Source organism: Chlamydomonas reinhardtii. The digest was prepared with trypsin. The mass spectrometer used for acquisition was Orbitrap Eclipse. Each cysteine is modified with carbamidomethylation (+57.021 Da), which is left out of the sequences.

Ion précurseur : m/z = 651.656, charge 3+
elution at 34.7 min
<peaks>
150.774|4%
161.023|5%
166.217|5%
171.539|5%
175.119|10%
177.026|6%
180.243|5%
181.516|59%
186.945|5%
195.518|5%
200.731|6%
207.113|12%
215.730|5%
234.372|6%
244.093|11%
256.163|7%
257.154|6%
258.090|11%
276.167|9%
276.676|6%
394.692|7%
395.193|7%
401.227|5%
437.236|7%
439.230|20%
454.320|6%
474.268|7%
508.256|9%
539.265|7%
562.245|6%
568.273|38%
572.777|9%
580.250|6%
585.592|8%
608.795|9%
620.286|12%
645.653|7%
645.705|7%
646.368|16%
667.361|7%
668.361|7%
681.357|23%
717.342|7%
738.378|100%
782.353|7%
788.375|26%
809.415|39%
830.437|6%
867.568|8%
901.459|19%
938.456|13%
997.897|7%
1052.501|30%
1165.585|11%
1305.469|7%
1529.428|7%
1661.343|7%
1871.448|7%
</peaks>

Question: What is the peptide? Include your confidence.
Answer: AYKPCPALNEAGLEYTR 99%

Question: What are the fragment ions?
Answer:
175.12	y1
207.11	a2
244.09	int. NE
258.09	int. PC
276.17	y2
394.69	b7^2+
395.19	b7^2+ iso1
439.23	y3
508.26	b9^2+
539.27	int. PCPAL
568.27	y4
572.78	b10^2+
620.29	b5
645.65	precursor-H2O^3+
681.36	y5
717.34	b6
738.38	y6
788.38	b7
809.42	y7
901.46	b8
938.46	y8
1052.50	y9
1165.59	y10